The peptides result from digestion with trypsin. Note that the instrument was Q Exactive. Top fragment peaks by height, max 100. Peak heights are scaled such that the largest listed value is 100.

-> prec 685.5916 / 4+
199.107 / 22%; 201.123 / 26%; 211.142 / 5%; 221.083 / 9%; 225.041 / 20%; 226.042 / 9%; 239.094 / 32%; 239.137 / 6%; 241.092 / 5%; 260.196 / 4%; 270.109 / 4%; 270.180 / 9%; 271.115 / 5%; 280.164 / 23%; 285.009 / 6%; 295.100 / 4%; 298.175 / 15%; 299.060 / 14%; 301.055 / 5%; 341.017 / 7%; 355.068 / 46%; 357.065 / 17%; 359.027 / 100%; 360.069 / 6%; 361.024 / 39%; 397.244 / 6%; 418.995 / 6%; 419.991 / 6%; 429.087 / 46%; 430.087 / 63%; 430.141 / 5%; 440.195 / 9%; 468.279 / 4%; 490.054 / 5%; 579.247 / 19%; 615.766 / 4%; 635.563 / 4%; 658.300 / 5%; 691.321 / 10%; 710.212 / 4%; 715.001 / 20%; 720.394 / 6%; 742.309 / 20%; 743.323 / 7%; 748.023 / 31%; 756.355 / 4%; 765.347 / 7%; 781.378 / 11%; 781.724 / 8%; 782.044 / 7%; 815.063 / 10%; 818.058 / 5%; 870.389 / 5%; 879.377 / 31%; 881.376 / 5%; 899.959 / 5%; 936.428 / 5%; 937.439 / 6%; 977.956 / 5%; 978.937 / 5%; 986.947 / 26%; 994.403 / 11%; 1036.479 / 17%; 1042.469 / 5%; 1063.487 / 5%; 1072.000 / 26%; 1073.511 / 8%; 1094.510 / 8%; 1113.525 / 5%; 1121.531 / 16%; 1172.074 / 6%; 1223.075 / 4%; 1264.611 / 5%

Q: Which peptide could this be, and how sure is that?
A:
1) LSPTVVAVTNLDREHLDHYGSMER (prob. 0.98)

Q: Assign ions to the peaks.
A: 201.123 (b2), 270.180 (a3), 280.164 (b3-H2O), 298.175 (b3), 397.244 (int(PTVV)), 440.195 (y7^2), 468.279 (int(PTVVA)), 579.247 (y5), 635.563 (y22^4), 658.300 (y16^3), 691.321 (y17^3), 715.001 (y18^3), 742.309 (y6), 748.023 (y19^3), 765.347 (y12^2), 870.389 (y14-H2O^2), 879.377 (y7), 936.428 (y15^2), 986.947 (y16^2), 994.403 (y8), 1036.479 (y17^2), 1063.487 (y18-NH3^2), 1072.000 (y18^2), 1121.531 (y19^2)